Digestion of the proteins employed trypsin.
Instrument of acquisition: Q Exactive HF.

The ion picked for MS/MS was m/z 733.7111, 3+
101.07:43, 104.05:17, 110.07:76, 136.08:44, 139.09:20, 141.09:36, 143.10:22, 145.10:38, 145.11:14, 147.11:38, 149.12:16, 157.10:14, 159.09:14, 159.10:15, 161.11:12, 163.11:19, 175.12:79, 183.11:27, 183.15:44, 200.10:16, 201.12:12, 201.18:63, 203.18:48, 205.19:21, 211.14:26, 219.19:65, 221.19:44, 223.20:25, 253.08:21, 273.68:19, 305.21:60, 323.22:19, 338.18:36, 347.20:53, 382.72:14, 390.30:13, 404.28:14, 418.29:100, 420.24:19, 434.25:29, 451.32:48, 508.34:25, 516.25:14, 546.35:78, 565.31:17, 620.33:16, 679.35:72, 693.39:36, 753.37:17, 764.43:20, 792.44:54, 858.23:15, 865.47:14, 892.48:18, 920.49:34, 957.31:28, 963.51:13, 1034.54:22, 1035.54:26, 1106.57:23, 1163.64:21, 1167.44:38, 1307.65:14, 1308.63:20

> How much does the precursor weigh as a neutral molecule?
M = (m/z − 1.00728) × 3 = 2198.111 Da.

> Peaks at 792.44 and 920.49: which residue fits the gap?
A residue mass of 128.06, that of glutamine (Q), matches the observed gap of 128.05.

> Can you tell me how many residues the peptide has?
16 residues long.

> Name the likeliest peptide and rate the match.
[+304.2054]-LQM[+15.9949]AQSDANQINNLYR (99%)

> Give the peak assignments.
| m/z | ion |
|---|---|
| 418.29 | b1 |
| 175.12 | y1 |
| 546.35 | b2 |
| 679.35 | y5 |
| 792.44 | y6 |
| 136.08 | Imm-Y |
| 101.07 | Imm-Q |
| 338.18 | y2 |
| 693.39 | b3 |
| 920.49 | y7 |
| 1035.54 | y8 M+1 |
| 1034.54 | y8 |
| 764.43 | b4 |
| 892.48 | b5 |
| 565.31 | y4 |
| 104.05 | Imm-M |
| 1307.65 | y11 |
| 390.30 | a1 |